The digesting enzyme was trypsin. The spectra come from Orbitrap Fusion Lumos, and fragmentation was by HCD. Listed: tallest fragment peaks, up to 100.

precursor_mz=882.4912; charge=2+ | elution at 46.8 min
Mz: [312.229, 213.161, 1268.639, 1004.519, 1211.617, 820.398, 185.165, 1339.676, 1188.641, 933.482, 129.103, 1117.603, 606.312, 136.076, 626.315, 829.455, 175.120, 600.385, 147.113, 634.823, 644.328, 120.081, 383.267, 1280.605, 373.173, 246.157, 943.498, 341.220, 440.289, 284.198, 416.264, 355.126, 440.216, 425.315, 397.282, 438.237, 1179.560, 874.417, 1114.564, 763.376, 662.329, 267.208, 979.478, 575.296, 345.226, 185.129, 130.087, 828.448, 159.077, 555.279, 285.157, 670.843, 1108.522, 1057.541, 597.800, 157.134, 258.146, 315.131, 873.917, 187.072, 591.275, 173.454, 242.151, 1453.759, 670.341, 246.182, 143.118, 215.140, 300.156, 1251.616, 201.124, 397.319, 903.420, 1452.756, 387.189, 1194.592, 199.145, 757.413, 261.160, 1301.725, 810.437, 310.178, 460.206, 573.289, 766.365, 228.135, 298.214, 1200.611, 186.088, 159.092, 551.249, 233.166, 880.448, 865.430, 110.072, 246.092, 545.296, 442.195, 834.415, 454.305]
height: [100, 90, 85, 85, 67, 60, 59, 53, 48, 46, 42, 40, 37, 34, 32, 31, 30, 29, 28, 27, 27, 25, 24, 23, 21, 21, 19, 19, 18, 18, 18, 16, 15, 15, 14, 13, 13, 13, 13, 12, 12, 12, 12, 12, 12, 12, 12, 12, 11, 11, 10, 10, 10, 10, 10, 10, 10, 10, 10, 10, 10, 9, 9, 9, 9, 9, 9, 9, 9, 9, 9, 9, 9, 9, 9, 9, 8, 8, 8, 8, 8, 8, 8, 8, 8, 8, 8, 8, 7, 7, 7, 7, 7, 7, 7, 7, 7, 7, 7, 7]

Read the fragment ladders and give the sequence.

Converting the precursor at m/z 882.4912 (2+) to neutral mass gives 1762.968 Da.

y fragments, read from the C-terminus, starting with one water and one proton (19.018):
y1 175.120: +156.102 = R
y2 246.157: +71.037 = A
y3 345.226: +99.069 = V
y4 416.264: +71.038 = A
y6 600.385: +184.121 = a gap, perhaps A + L/I
y ion 829.455: +229.070 = a gap, perhaps D + N
y ion 943.498: +114.043 = N
y ion 1057.541: +114.043 = N
y ion 1114.564: +57.023 = G
y ion 1211.617: +97.053 = P
y ion 1268.639: +57.022 = G
y ion 1339.676: +71.037 = A
y ion 1452.756: +113.080 = L/I
Remaining mass between the last y ion and MH+: 311.22 = residues left unassigned

From a start of one proton (1.007), the b ions read from the N-terminal end:
b2 213.161: +212.154 = a gap, perhaps L/I + V
b3 312.229: +99.068 = V
b4 425.315: +113.086 = L/I

That gives [gap 212.154]VLAGPGNN[gap 229.070][gap 184.121]AVAR; these steps do not settle the rest. I and L are not distinguished.

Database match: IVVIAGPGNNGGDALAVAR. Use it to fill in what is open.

The gap of 212.154 is IV, calculated 212.152.
The gap of 229.070 is GGD, calculated 229.070.
The gap of 184.121 is AL, calculated 184.121.
Peptide mass: 1762.969 Da (calculated).

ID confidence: high, 99%
Matched peaks: 157.134 = int. IA-CO, 159.077 = int. DA-CO, 175.120 = y1, 185.129 = int. IA, 185.165 = a2, 187.072 = int. DA, 199.145 = int. VV, 213.161 = b2, 242.151 = int. IAG, 246.157 = y2, 284.198 = int. VIA, 300.156 = int. DAL, 312.229 = b3, 341.220 = int. VIAG, 345.226 = y3, 383.267 = int. VVIA, 397.319 = a4, 416.264 = y4, 425.315 = b4, 597.800 = y13-NH3²⁺, 600.385 = y6, 606.312 = y13²⁺, 626.315 = y14-NH3²⁺, 634.823 = y14²⁺, 670.341 = y15²⁺, 670.843 = y15²⁺ iso1, 829.455 = y9, 943.498 = y10, 1057.541 = y11, 1114.564 = y12, 1194.592 = y13-NH3, 1211.617 = y13, 1251.616 = y14-NH3, 1268.639 = y14, 1339.676 = y15, 1452.756 = y16, 1453.759 = y16 iso1